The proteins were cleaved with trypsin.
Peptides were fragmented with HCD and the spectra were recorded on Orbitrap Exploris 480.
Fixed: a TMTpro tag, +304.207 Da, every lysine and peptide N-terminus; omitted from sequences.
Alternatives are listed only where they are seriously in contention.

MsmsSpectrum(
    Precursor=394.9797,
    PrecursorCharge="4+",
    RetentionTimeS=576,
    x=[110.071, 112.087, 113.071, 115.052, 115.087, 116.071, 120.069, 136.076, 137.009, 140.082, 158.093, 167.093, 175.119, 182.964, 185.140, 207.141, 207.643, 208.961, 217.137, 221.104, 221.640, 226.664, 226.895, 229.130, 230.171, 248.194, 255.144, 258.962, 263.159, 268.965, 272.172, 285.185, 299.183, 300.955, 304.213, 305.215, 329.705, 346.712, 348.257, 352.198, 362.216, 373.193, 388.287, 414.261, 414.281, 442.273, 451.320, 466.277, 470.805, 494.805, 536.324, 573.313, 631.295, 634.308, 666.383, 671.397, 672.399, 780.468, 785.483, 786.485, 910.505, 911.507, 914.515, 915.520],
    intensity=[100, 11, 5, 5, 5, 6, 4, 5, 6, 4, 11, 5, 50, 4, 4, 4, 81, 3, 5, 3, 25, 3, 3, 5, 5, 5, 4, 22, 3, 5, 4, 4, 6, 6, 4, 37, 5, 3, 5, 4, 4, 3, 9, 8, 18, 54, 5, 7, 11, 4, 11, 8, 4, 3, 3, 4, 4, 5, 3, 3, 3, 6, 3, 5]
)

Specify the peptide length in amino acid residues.
Number of residues: 7.

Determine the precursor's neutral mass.
With 1.00728 as the proton mass, (m/z − 1.00728) × 4 = 1575.890 Da.

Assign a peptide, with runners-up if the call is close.
HMIM[+15.9949]HKR (confidence 85%) / HM[+15.9949]IMHKR (confidence 5%)

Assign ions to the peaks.
imm H = 110.07, imm R-NH3 = 112.09, y(1)-NH3 = 158.09, y(1) = 175.12, b(1)^2 = 221.64, y(2)^2 = 304.21, whole tag = 305.22, a(1) = 414.28, b(1) = 442.27, b(2) = 573.31

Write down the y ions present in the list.
y1 and y2.

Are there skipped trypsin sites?
Number missed: 1, directly after K6.

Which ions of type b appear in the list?
b1 and b2.